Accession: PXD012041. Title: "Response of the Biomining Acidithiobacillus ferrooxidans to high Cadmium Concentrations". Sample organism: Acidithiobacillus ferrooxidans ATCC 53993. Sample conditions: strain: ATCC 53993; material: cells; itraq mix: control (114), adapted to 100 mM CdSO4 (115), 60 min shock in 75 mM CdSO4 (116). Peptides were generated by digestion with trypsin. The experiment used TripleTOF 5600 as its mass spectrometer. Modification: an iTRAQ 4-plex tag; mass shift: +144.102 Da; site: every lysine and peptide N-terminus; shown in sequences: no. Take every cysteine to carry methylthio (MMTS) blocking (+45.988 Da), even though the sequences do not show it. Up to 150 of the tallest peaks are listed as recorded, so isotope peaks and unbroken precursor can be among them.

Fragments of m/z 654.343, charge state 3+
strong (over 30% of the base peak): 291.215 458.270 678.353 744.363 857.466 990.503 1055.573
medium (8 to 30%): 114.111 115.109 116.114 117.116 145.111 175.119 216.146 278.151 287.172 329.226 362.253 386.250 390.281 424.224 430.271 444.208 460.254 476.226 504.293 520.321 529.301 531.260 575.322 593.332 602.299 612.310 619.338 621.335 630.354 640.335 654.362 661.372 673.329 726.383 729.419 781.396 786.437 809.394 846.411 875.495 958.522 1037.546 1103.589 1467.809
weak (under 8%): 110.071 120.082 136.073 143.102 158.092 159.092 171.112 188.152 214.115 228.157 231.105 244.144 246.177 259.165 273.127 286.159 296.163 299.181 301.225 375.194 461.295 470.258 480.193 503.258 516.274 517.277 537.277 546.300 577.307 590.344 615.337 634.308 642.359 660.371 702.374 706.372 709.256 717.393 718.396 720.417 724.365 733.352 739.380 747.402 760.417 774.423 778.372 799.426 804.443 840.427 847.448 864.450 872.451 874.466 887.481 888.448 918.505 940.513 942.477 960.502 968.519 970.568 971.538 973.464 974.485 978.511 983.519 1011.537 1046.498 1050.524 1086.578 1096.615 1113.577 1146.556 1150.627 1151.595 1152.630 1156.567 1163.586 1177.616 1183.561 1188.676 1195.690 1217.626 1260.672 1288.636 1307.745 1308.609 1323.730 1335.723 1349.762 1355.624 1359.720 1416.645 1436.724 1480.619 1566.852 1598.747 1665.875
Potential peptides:
- ALEYGMPPTAGVGLGIDR (0.99)
Chemical formula: C84[13C]3H141N22[15N]O26S; Calculated monoisotopic mass: 1960.0210 Da; Bond coverage: 15 of 17; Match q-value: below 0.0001; Source protein: Lysine--tRNA ligase (lysS, A0A2W1K6D1); Location: 454-471; Protein's organism: Acidithiobacillus ferrooxidans; Observed mass: 1960.007 Da; Order not shown by the fragments: G15-D17
Peak labels: 114.11 reporter | 115.11 reporter | 116.11 reporter | 117.12 reporter | 136.07 immonium Y | 158.09 y1-NH3 | 175.12 y1 | 188.15 a1 | 214.12 internal GVG | 216.15 b1 | 287.17 y5^2 | 329.23 b2 | 430.27 a3 | 458.27 b3 | 460.25 y4 | 621.34 b4 | 630.35 y6 | 678.35 b5 | 729.42 y7 | 781.40 a6 | 786.44 y8 | 809.39 b6 | 857.47 y9 | 864.45 y17-H2O^2 | 888.45 b7-H2O | 940.51 y10-H2O | 958.52 y10 | 1055.57 y11 | 1152.63 y12
Another precursor seems to contribute: LDRQFADILAAANQNR [z=3] - 531.26 y4 | 602.30 y5 | 673.33 y6 | 804.44 b5 | 990.50 b7 | 1103.59 b8